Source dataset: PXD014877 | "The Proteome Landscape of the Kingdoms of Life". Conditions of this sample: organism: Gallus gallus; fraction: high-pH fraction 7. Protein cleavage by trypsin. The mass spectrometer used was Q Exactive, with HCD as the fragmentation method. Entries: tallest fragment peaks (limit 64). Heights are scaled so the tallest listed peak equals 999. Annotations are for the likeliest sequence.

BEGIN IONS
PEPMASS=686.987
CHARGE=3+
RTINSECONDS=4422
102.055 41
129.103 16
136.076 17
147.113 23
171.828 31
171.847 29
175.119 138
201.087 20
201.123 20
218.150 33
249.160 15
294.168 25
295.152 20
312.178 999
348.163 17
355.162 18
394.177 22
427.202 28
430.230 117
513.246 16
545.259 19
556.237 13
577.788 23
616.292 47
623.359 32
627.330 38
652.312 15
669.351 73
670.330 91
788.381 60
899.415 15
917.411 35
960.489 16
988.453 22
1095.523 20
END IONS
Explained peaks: 102.055 Imm-E | 129.103 y1-H2O | 147.113 y1 | 201.123 b2 | 218.150 y2 | 430.230 y4 | 545.259 y5 | 616.292 y6 | 788.381 y8 | 899.415 y9-H2O | 917.411 y9 | 988.453 y10
Top hit: LSESVGSGPGAEAETAADPDAK - 0.90
Matched intensity: 21%
Source protein: Centromere protein H (CENPH, Q90ZF9)
Taxon: Gallus gallus
Neutral mass: 2057.939 Da
Order taken from the database: L1-S2, E3-E12, T15-A16, P19-D20